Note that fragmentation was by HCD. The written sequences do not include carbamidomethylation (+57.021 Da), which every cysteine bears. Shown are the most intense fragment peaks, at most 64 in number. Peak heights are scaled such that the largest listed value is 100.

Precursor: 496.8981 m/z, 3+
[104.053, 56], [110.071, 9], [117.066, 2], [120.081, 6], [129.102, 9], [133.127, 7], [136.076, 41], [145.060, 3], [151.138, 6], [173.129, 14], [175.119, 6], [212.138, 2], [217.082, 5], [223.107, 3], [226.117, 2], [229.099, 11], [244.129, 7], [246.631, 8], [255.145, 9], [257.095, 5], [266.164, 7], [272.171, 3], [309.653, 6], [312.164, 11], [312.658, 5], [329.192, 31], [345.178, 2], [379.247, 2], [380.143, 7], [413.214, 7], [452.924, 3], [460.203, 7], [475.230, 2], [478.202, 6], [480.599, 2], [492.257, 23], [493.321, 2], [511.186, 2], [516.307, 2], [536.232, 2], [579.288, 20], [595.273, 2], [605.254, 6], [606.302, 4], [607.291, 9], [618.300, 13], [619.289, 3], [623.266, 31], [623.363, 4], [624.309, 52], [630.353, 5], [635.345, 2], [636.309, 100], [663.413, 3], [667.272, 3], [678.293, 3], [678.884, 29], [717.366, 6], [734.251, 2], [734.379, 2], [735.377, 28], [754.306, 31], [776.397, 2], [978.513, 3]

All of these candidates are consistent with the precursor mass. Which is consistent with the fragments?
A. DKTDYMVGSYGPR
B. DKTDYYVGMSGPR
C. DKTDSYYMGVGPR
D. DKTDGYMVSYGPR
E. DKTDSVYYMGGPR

Result: A, DKTDYMVGSYGPR. b and y ion matches: 13 for A, 7 for B, 6 for C, 9 for D and 6 for E.

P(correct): 0.99
Assigned peaks:
636.31	y6
104.05	imm M
136.08	imm Y
329.19	y3
623.27	b5
754.31	b6
735.38	y7
492.26	y4
579.29	y5
618.30	y6-18
312.16	y3-17
255.15	y2-17
246.63	y4^2
460.20	b4
380.14	internal-TDY
244.13	b2
605.25	b5-18
717.37	y7-18
175.12	y1
309.65	y6-18^2
217.08	internal-TD
619.29	y6-17
272.17	y2
145.06	internal-GS
595.27	a5
475.23	y4-17
117.07	internal-GS-28
345.18	b3
511.19	internal-TDYM
226.12	b2-18